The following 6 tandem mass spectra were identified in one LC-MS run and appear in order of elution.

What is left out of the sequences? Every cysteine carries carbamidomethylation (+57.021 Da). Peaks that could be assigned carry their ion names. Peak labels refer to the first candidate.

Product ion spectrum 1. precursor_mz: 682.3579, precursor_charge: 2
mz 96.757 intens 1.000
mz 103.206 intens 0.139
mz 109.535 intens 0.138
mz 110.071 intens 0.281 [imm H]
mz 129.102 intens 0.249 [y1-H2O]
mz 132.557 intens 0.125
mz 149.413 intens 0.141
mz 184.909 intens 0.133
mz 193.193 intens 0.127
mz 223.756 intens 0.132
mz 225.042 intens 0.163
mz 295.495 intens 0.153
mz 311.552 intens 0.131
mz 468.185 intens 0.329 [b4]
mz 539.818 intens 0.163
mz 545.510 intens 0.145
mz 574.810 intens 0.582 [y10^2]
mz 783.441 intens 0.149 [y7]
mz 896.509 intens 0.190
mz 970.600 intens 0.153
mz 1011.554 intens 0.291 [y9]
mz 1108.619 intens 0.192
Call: NTHDISHLGNKK
Conf.: strong, 90%
Chemical formula: C57H94N20O19 | Calculated mass: 1362.7004 Da | Precursor mass error: +0.6 ppm | Protein match: Myb-like domain-containing protein (TRIADDRAFT_51630, B3RK55) | Residues: 155-166 | Neutral mass: 1362.701 Da | Stretches of unproven order: N1-T2, S6-K12

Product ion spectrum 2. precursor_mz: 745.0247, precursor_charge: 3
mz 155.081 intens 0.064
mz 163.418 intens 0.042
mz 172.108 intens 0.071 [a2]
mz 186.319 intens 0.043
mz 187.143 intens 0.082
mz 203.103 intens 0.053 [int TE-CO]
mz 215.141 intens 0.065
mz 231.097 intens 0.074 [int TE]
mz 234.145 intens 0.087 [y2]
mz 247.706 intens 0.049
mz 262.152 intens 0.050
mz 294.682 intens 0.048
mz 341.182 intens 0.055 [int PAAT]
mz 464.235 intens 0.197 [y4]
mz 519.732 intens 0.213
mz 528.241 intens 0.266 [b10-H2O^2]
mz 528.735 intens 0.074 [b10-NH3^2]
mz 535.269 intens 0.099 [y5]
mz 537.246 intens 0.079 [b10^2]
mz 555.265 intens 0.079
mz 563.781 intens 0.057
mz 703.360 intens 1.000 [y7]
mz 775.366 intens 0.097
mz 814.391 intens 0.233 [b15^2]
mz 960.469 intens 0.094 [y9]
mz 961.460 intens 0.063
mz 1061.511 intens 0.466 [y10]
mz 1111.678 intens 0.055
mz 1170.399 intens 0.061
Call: QAEDKTNANTVTEQPAATESK
Conf.: strong, 90%
Chemical formula: C90H149N27O39 | Calculated mass: 2232.0506 Da | Precursor mass error: +0.7 ppm | Protein match: PID domain-containing protein (TRIADDRAFT_58883, B3S3X8) | Residues: 250-270 | Neutral mass: 2232.052 Da | Stretches of unproven order: Q1-T10, E13-Q14, T18-E19, S20-K21

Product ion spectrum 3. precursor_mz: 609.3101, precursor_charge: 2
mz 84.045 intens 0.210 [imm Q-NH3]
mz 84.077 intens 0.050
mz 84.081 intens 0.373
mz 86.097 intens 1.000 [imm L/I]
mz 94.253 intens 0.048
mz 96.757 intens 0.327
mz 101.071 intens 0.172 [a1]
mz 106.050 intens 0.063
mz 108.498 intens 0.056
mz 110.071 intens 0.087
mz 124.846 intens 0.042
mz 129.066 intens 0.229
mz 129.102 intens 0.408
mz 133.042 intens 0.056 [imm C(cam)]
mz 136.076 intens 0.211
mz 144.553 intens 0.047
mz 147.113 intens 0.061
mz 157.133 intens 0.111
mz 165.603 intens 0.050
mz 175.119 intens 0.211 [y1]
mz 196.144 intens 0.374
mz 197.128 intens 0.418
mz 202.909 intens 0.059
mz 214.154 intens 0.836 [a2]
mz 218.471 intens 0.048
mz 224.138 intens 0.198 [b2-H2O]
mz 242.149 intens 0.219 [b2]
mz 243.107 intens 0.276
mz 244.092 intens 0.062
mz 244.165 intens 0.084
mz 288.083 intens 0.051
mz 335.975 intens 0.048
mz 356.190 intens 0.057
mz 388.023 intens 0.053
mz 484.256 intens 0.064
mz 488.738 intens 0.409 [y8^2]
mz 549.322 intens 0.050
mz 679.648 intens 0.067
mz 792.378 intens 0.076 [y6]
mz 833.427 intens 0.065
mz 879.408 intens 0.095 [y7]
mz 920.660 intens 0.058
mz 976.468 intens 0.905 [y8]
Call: QIPSCVNMLR
Conf.: strong, 90%
Chemical formula: C50H88N16O15S2 | Calculated mass: 1216.6056 Da | Precursor mass error: -0.0 ppm | Neutral mass: 1216.606 Da | Stretches of unproven order: Q1-I2, C5-L9

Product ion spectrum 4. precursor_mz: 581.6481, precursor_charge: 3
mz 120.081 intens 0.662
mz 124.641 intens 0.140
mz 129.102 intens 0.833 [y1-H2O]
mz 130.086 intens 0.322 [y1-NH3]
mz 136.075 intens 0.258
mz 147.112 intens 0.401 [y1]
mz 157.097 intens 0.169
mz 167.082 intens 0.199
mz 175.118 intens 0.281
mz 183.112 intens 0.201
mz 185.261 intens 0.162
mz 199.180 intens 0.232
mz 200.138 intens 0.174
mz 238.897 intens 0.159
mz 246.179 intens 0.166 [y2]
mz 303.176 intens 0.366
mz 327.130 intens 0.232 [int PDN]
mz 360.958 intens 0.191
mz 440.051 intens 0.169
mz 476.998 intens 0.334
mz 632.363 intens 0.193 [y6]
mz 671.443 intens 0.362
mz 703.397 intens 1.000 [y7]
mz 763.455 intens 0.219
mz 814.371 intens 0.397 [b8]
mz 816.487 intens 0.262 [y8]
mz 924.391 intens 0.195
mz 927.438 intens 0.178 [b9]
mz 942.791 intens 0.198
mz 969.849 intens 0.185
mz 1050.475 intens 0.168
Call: KSNASPDNLLAGSELVK
Conf.: strong, 90%
Chemical formula: C74H127N21O27 | Calculated mass: 1741.9210 Da | Precursor mass error: +0.8 ppm | Protein match: Enolase (TRIADDRAFT_37880, B3RZY5) | Residues: 267-283 | Neutral mass: 1741.922 Da | Stretches of unproven order: K1-N8, G12-L15

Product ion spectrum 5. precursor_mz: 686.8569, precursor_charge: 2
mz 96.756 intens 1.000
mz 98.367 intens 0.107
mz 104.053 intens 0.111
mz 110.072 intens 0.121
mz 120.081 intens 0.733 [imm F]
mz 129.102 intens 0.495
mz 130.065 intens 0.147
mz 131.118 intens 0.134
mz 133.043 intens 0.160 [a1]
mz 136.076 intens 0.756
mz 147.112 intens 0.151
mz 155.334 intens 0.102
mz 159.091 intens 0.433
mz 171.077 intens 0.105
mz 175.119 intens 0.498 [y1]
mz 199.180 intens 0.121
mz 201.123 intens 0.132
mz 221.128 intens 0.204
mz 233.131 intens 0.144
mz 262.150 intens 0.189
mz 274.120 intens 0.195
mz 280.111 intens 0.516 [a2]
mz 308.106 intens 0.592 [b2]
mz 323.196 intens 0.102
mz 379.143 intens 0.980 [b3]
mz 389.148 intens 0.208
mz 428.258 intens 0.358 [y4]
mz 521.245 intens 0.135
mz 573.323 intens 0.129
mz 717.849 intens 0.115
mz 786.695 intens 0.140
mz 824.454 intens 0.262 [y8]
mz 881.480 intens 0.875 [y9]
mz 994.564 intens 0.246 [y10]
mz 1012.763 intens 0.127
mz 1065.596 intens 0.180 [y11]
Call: CFALGPGLEPGVR
Conf.: very strong, 99%
Chemical formula: C61H97N17O17S | Calculated mass: 1371.6969 Da | Precursor mass error: +1.7 ppm | Protein match: Calponin-homology (CH) domain-containing protein (TRIADDRAFT_62084, B3SCS9) | Residues: 2176-2188 | Neutral mass: 1371.699 Da | Stretches of unproven order: C1-F2, P6-E9, P10-V12

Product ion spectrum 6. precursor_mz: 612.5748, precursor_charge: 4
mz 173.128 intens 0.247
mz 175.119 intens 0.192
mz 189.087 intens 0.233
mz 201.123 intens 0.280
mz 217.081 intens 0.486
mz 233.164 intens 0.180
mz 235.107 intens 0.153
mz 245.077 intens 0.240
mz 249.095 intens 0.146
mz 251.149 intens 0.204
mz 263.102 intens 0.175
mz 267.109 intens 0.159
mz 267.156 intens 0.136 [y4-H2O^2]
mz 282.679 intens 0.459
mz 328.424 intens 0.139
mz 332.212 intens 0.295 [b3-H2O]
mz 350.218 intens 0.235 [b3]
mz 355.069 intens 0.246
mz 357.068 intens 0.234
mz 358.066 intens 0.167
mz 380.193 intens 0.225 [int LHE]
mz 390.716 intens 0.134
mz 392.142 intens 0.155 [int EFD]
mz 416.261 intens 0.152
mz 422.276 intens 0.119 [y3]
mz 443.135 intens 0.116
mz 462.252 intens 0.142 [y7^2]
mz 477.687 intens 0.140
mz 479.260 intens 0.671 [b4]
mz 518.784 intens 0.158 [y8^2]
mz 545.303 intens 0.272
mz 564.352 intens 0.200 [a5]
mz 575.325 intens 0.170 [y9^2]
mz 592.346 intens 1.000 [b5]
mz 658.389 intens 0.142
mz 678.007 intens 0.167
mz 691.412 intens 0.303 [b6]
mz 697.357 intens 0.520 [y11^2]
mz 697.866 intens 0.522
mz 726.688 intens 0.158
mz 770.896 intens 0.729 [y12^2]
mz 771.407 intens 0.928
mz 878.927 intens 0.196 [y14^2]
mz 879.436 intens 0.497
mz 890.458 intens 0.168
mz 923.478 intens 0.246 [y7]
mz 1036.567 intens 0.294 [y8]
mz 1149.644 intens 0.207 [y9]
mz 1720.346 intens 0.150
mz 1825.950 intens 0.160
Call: VLHELVSEFDELLDKEEFKK
Conf.: very strong, 99%
Chemical formula: C112H175N25O36 | Calculated mass: 2446.2632 Da | Precursor mass error: +2.8 ppm | Protein match: adenylate cyclase (TRIADDRAFT_31746, B3S9N0) | Residues: 960-979 | Neutral mass: 2446.270 Da | Stretches of unproven order: V1-H3, S7-E8, D10-E11, D14-E17, F18-K20

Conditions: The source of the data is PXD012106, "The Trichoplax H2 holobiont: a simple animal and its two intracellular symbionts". In terms of species, the sample is from Trichoplax sp. H2. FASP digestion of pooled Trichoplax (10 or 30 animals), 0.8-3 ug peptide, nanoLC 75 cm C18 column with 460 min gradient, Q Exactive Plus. Sample conditions: material: whole animals. The digesting enzyme was trypsin. Peptides were fragmented with HCD.